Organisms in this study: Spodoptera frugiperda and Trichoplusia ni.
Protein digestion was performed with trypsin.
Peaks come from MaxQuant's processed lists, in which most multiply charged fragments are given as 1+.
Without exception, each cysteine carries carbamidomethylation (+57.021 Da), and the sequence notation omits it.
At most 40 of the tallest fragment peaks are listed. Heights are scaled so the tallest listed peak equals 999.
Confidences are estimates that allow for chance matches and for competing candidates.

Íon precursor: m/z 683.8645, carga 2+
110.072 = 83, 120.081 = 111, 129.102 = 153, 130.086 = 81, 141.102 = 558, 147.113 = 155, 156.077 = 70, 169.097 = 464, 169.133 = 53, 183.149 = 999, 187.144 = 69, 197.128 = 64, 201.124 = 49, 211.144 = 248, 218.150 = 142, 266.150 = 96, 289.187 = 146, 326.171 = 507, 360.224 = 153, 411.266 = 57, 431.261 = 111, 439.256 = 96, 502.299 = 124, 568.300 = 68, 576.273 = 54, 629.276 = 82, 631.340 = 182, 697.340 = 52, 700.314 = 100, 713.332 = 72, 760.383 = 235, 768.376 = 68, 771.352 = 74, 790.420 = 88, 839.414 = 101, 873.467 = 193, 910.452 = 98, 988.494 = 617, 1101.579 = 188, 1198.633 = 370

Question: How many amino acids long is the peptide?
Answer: A total of 14 residues.

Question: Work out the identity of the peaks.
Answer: 147.113 [y(1)] | 218.150 [y(2)] | 289.187 [y(3)] | 360.224 [y(4)] | 431.261 [y(5)] | 502.299 [y(6)] | 631.340 [y(7)] | 760.383 [y(8)] | 873.467 [y(9)] | 988.494 [y(10)] | 1101.579 [y(11)] | 1198.633 [y(12)] | 169.097 [b(2)] | 266.150 [b(3)] | 129.102 [y(1)-H2O] | 130.086 [y(1)-NH3] | 201.124 [y(2)-NH3] | 141.102 [a(2)] | 183.149 [int. PI-CO] | 211.144 [int. PI] | 326.171 [int. PID] | 439.256 [int. PIDL] | 568.300 [int. PIDLE] | 697.340 [int. PIDLEE]

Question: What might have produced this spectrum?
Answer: PAPIDLEEAAAAAK (99%)

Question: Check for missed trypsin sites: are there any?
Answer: Zero missed sites.

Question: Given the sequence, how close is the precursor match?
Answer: Against the calculated m/z of 683.8643, the error is +0.3 ppm.